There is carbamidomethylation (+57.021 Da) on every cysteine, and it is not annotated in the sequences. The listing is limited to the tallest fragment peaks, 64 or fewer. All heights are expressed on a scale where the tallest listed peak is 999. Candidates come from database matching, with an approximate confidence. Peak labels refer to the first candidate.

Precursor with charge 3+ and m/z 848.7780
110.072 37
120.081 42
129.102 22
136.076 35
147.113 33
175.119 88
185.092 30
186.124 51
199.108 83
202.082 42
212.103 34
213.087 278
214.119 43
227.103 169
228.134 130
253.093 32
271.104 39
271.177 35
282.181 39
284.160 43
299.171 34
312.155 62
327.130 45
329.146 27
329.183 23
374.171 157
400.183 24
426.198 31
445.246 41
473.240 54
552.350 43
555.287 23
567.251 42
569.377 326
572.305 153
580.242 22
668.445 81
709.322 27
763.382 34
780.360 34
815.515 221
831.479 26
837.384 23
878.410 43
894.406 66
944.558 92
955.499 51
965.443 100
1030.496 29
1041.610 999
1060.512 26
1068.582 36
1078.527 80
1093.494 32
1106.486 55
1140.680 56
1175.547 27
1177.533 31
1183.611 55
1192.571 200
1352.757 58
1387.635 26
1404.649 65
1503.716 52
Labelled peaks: 110.072 [imm H], 120.081 [imm F], 175.119 [y1+], 185.092 [internal-PD-CO], 199.108 [internal-PE-CO], 212.103 [internal-NP], 213.087 [internal-PD], 214.119 [internal-AAA], 227.103 [internal-PE], 228.134 [b3+], 253.093 [internal-HD], 271.177 [y2-NH3+], 282.181 [internal-PLA], 299.171 [b4+], 312.155 [internal-PDV], 327.130 [internal-NPD], 374.171 [internal-PEF], 426.198 [internal-NPDV], 473.240 [internal-VPEF], 552.350 [y5-NH3+], 555.287 [b8+], 569.377 [y5+], 668.445 [y6+], 763.382 [b10+], 815.515 [y7+], 878.410 [b11+], 944.558 [y8+], 965.443 [b12+], 1041.610 [y9+], 1060.512 [b13-H2O+], 1078.527 [b13+], 1140.680 [y10+], 1175.547 [b14-NH3+], 1192.571 [b14+], 1352.757 [y12+], 1387.635 [b16-NH3+], 1404.649 [b16+], 1503.716 [b17+]
Peptide: GGLAGGAAAHDSLNPDVPEFVPLALR (near certain)
PTMs: none
Theoretical neutral mass: 2543.3132 Da
Backbone bonds with an ion: 15 of 25
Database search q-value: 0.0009
Observed mass: 2543.312 Da
Stretches of unproven order: G1-L3, G5-A8, A9-H10, P15-D16, P22-L25

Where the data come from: Organisms in this study: Spodoptera frugiperda and Trichoplusia ni. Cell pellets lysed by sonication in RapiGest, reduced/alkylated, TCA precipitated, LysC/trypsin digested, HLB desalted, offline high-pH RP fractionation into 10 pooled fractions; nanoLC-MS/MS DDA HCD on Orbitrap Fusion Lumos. Sample conditions: strain: Sf21; material: cells; extract: tryptic peptides, high pH reversed-phase prefractionated; method: MaxQuant Andromeda peak list, HCD FTMS. The protease here was trypsin. The peak lists were processed by MaxQuant, which moves fragments of known charge to their 1+ m/z.